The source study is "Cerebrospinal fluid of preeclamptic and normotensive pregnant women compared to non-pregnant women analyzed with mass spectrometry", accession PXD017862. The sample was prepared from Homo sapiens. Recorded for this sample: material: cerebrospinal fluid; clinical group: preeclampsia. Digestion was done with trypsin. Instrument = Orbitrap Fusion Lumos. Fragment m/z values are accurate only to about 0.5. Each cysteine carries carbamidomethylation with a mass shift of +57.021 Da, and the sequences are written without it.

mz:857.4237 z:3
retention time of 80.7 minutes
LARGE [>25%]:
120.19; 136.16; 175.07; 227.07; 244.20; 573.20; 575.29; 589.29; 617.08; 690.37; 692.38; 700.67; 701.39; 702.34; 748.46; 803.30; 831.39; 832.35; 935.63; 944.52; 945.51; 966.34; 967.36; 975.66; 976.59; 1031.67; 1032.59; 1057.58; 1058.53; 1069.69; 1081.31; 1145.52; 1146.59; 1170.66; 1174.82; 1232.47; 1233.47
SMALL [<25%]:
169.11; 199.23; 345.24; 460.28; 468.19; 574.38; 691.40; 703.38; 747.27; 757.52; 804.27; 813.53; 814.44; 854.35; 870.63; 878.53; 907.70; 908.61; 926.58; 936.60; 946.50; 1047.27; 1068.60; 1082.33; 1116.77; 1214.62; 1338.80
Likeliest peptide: RDTMADGPWDSPALILELEDAVR - confident
Modified residues: none
Molecular formula: C111H176N30O38S
Theoretical neutral mass: 2569.2483 Da
Error: +0.4 ppm
Explained intensity: 54%
Cleavages seen: 14 of 22
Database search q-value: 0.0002
Source protein: Neuronal pentraxin receptor (NPTXR, O95502)
Protein's organism: Homo sapiens
Observed mass: 2569.249 Da
Residues whose order the peaks leave open: R1-A5, P8-D10, P12-A13, A21-V22
Peak identities: y8 (944.52); y7 (831.39); y8 isotope (945.51); y6 (702.34); y9 (1057.58); b6 (690.37); a2 (244.20); b11 (1232.47); b10 (1145.52); b11²⁺ (617.08); y5 (589.29); y1 (175.07); y7 isotope (832.35); y9 isotope (1058.53); b10²⁺ (573.20); y10 (1170.66); b5 (575.29); b10 isotope (1146.59); b14-H2O²⁺ (748.46); b13²⁺ (700.67); b11 isotope (1233.47); b14²⁺ (757.52); b7 (747.27); y3 (345.24); y12 (1338.80); b6 isotope (691.40); y4 (460.28); b16²⁺ (870.63); y6 isotope (703.38)